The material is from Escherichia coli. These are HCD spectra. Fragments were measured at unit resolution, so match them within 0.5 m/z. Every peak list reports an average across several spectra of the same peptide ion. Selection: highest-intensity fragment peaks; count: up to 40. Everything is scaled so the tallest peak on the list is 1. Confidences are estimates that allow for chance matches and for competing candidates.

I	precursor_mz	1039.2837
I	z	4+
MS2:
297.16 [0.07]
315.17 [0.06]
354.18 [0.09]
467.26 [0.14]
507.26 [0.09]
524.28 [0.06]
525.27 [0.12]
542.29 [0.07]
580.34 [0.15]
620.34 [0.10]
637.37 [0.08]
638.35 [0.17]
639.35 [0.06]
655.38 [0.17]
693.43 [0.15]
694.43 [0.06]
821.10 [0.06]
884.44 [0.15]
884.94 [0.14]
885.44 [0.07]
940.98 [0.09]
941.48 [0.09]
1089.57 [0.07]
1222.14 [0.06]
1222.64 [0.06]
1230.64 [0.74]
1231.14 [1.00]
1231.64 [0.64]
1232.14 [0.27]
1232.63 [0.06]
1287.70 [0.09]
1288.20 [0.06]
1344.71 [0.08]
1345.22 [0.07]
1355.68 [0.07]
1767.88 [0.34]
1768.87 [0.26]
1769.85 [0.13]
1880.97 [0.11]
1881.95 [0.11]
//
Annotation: y15 at 1767.88 | y15²⁺ at 884.44 | b6²⁺ at 297.16 | b24²⁺ at 1222.64 | b25²⁺ +M at 1288.20 | b26²⁺ +N at 1345.22 | y15 iso1 at 1768.87
Putative IDs:
1. GHQVVASSSLVPHN[Deamidated]DPTLLFTNAGMNQFKDVFLGLDKR, 0.25
2. GHQVVASSSLVPHNDPTLLFTNAGMN[Deamidated]QFKDVFLGLDKR, 0.20
3. GHQVVASSSLVPHNDPTLLFTN[Deamidated]AGMNQFKDVFLGLDKR, 0.15